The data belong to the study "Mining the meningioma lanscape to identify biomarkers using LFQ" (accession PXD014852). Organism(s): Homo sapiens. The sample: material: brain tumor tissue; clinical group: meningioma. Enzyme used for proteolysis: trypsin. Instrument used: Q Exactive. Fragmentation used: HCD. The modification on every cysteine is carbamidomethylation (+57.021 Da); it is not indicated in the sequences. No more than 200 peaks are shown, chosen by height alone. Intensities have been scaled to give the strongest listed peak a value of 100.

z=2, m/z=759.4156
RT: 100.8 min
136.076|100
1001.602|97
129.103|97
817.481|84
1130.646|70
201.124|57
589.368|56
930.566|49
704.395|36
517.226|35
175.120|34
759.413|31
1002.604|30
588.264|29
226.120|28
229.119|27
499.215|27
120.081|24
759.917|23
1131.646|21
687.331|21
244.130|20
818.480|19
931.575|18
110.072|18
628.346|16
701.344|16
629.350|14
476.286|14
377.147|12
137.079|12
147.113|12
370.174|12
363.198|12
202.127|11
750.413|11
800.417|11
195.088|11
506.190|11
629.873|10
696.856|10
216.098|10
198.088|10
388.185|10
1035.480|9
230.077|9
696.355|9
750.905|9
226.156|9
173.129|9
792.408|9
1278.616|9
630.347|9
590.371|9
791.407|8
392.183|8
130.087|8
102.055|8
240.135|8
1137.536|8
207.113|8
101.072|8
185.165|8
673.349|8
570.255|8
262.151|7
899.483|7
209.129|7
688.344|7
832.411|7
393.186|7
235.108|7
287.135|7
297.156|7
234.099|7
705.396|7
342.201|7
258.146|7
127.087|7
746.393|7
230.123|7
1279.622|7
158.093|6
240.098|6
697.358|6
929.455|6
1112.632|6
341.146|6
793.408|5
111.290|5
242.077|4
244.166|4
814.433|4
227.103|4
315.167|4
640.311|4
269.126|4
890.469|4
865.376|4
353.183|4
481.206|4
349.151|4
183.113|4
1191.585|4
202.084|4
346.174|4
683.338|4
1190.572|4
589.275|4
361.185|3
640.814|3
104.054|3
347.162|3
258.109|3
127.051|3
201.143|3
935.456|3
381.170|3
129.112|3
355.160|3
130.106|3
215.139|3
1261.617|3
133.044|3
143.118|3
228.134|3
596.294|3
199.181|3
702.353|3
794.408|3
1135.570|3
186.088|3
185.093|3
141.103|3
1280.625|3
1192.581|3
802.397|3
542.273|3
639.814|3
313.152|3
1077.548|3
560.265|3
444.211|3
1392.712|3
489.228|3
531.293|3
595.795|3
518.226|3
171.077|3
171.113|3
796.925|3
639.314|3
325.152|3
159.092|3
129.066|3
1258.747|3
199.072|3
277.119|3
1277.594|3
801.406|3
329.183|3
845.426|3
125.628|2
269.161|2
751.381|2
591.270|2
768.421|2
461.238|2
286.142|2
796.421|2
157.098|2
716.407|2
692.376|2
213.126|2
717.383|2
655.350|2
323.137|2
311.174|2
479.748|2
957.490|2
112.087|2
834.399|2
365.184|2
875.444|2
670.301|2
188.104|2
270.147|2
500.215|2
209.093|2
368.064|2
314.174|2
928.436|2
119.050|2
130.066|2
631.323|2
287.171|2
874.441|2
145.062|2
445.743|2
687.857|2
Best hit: GSDKEAILDIITSR 99%
Modifications: none | Formula: C64H112N18O24 | Explained intensity: 53% | Cleavages seen: 12 of 13 | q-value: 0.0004 | Measured neutral mass: 1516.817 Da | Peptide ends: one end was not made by the enzyme | Residues whose order the peaks leave open: G1-S2
Ions assigned:
102.06 → imm E
112.09 → imm R-NH3
127.05 → b2-H2O
129.11 → imm R
145.06 → b2
158.09 → y1-NH3
175.12 → y1
201.12 → internal LD-CO
202.13 → internal LD-CO M+1
215.14 → internal IT
229.12 → internal LD
230.12 → internal LD M+1
240.14 → internal KE-H2O
242.08 → b3-H2O
244.13 → internal DK
258.15 → internal KE
262.15 → y2
311.17 → internal KEA-H2O
314.17 → internal EAI
329.18 → internal KEA
342.20 → internal ILD
346.17 → y3-NH3
363.20 → y3
370.17 → b4-H2O
388.19 → b4
444.21 → internal DKEA
476.29 → y4
489.23 → a5
499.22 → b5-H2O
500.22 → b5-H2O M+1
517.23 → b5
518.23 → b5 M+1
560.27 → a6
570.26 → b6-H2O
588.26 → b6
589.37 → y5
590.37 → y5 M+1
629.87 → y11++
673.35 → a7
683.34 → b7-H2O
701.34 → b7
702.35 → b7 M+1
704.40 → y6
705.40 → y6 M+1
750.41 → parent-H2O++
750.91 → parent-NH3++
759.41 → parent++
759.92 → parent++ M+1
796.42 → b8-H2O
814.43 → b8
817.48 → y7
818.48 → y7 M+1
929.46 → b9
930.57 → y8
931.58 → y8 M+1
1001.60 → y9
1002.60 → y9 M+1
1112.63 → y10-H2O
1130.65 → y10
1131.65 → y10 M+1
1258.75 → y11